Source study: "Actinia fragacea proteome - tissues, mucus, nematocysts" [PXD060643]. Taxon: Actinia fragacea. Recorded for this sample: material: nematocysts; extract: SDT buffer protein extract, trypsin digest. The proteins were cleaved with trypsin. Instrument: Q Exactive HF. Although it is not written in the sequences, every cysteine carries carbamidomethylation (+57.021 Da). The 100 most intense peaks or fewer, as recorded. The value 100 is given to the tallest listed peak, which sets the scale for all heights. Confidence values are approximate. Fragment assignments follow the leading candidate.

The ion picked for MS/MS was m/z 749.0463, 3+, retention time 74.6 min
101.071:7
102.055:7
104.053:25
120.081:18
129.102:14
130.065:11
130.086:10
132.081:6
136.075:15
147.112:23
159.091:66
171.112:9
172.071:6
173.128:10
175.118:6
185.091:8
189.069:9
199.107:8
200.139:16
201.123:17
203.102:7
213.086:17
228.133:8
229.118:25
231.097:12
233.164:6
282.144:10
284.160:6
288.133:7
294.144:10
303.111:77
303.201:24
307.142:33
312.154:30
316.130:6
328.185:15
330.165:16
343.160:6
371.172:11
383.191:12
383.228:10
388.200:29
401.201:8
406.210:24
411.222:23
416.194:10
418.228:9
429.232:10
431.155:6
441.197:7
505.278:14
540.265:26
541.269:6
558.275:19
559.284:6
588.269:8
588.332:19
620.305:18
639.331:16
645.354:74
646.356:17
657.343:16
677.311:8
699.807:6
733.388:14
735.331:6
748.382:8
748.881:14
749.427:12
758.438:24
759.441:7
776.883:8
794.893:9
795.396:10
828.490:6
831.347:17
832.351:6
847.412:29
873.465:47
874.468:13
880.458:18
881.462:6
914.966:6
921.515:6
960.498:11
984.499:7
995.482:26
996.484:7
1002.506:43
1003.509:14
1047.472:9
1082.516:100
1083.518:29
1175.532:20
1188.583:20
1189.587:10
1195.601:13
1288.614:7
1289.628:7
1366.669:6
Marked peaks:
147.112 y1
303.201 y3
418.228 y4
588.332 y6
645.354 y7
758.438 y8
873.465 y9
1002.506 y10
1188.583 y11
1289.628 y12
794.893 y15^2
231.097 b2
330.165 b3
429.232 b4
558.275 b5
657.343 b6
129.102 y1-18
130.086 y1-17
401.201 y4-17
984.499 y10-18
213.086 b2-18
312.154 b3-18
411.222 b4-18
540.265 b5-18
639.331 b6-18
102.055 a1
203.102 a2
228.133 IGG internal
328.185 VVE internal
343.160 DIGG internal
431.155 WED internal
159.091 imm. W
541.269 b5-18 iso1
559.284 b5 iso1
646.356 y7 iso1
759.441 y8 iso1
795.396 y15^2 iso1
874.468 y9 iso1
1003.509 y10 iso1
1189.587 y11 iso1
Peptide: ETVVEVPTTTWEDIGGLDGVK, probability 0.99
Monoisotopic mass: 2244.1162 Da | Matched intensity: 45% | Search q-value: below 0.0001 | Neutral mass: 2244.117 Da | Residues whose order the peaks leave open: E1-T2, P7-T9, G16-L17, G19-V20